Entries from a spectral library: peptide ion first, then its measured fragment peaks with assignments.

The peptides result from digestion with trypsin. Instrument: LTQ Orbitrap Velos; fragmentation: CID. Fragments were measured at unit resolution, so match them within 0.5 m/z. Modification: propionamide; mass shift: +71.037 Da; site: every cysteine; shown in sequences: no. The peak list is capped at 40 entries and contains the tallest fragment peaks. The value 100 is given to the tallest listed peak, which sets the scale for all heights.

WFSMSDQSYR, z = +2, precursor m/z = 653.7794
m/z=1120.5, I=6 [y9]; m/z=974.5, I=19 [y8 13C]; m/z=973.5, I=100 [y8]; m/z=955.5, I=9 [y8-18]; m/z=926.5, I=4
m/z=925.5, I=17; m/z=887.5, I=4 [y7 13C]; m/z=886.4, I=14 [y7]; m/z=879.2, I=7; m/z=878.3, I=20
m/z=870.2, I=4; m/z=869.3, I=4 [y7-17]; m/z=756.4, I=4 [y6 13C]; m/z=755.4, I=26 [y6]; m/z=754.4, I=4 [b6]
m/z=737.4, I=14 [y6-18]; m/z=668.4, I=8 [y5]; m/z=645.1, I=45 [parent-18^2+]; m/z=644.2, I=5; m/z=641.9, I=7
m/z=636.4, I=29; m/z=635.5, I=9; m/z=630.0, I=4; m/z=627.5, I=3; m/z=597.0, I=14
m/z=553.3, I=9 [y4]; m/z=552.0, I=3; m/z=535.3, I=3; m/z=534.3, I=4 [b4-18]; m/z=478.4, I=8 [y8-18^2+]
m/z=425.2, I=5 [y3]; m/z=421.2, I=8 [b3]; m/z=365.1, I=8; m/z=337.2, I=6; m/z=334.2, I=14 [b2]
m/z=317.1, I=4; m/z=306.1, I=16 [a2]; m/z=289.1, I=12; m/z=244.1, I=7; m/z=234.1, I=3
Estimated confidence: almost certain, 99%

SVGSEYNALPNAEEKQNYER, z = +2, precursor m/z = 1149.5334
m/z=1676.9, I=3 [y14 13C]; m/z=1675.8, I=4 [y14]; m/z=1562.9, I=5; m/z=1561.8, I=7; m/z=1492.7, I=4
m/z=1491.7, I=9 [y12 13C]; m/z=1490.8, I=14 [y12]; m/z=1473.6, I=3 [y12-17]; m/z=1379.7, I=12; m/z=1378.6, I=59 [y11 13C]
m/z=1377.7, I=100 [y11]; m/z=1361.7, I=6 [y11-17 13C]; m/z=1360.7, I=8 [y11-17]; m/z=1280.7, I=3 [y10]; m/z=1203.6, I=3 [b12]
m/z=1166.6, I=3 [y9]; m/z=1133.0, I=4; m/z=1132.2, I=8; m/z=1095.6, I=3 [y8]; m/z=1057.6, I=4
m/z=1056.8, I=12 [y18^2+]; m/z=1048.3, I=3; m/z=1028.3, I=3; m/z=984.8, I=3; m/z=967.4, I=3 [y7 13C]
m/z=966.5, I=7 [y7]; m/z=921.4, I=5 [b9]; m/z=920.2, I=8 [y15^2+]; m/z=904.5, I=4; m/z=903.5, I=5 [b9-18]
m/z=886.6, I=5; m/z=838.5, I=5; m/z=837.5, I=8 [y6]; m/z=808.4, I=3 [b8]; m/z=791.3, I=3
m/z=790.3, I=10 [b8-18]; m/z=773.4, I=10; m/z=772.4, I=3 [y13-18^2+]; m/z=709.3, I=4; m/z=689.5, I=3 [y11^2+]
Estimated confidence: almost certain, 99%